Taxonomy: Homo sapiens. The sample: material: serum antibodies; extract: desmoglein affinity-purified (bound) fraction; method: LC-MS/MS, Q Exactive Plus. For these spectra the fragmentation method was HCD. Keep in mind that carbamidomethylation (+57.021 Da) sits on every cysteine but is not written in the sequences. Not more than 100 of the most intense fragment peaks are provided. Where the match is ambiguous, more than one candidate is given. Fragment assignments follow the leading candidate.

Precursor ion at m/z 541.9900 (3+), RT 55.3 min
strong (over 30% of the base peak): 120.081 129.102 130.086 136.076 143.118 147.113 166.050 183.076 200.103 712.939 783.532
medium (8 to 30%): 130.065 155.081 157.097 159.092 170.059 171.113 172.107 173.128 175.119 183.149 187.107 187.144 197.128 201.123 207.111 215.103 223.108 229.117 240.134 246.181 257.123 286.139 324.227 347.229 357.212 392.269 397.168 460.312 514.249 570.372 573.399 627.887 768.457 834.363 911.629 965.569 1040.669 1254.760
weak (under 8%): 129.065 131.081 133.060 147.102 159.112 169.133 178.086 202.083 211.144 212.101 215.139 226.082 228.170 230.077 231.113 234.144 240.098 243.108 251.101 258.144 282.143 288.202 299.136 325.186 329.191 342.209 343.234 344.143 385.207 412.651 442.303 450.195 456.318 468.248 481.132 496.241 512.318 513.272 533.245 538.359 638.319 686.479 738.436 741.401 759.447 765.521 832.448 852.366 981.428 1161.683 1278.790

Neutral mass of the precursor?
1622.948 Da, the result of (m/z minus 1.00728) times 3.

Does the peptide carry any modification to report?
No, there is none to report.

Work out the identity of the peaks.
- 147.113: y1
- 246.181: y2
- 347.229: y3
- 460.312: y4
- 573.399: y5
- 686.479: y6
- 783.532: y7
- 392.269: y7++
- 911.629: y8
- 456.318: y8++
- 1040.669: y9
- 570.372: y10++
- 1254.760: y11
- 627.887: y11++
- 712.939: y13++
- 200.103: b2
- 257.123: b3
- 129.102: y1-H2O
- 130.086: y1-NH3
- 228.170: y2-H2O
- 442.303: y4-H2O
- 765.521: y7-H2O
- 768.457: y14-NH3++
- 183.076: b2-NH3
- 240.098: b3-NH3
- 172.107: a2
- 143.118: internal GL-CO
- 171.113: internal GL
- 173.128: internal TV-CO
- 183.149: internal PL-CO
- 187.107: internal DV-CO
- 187.144: internal LT-CO
- 197.128: internal LT-H2O
- 201.123: internal TV
- 211.144: internal PL
- 215.103: internal DV
- 215.139: internal LT
- 229.117: internal LD
- 240.134: internal EK-H2O
- 258.144: internal EK
- 286.139: internal GLD
- 324.227: internal PLI
- 344.143: internal DVE
- 357.212: internal VEK
- 385.207: internal GLDV
- 538.359: internal PLILT

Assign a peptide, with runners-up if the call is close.
AQGLDVEKPLILTVK (prob. 0.90)

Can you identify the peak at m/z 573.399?
Ion y5 is the peak at m/z 573.399: the last 5 residues (ILTVK), charge 1+.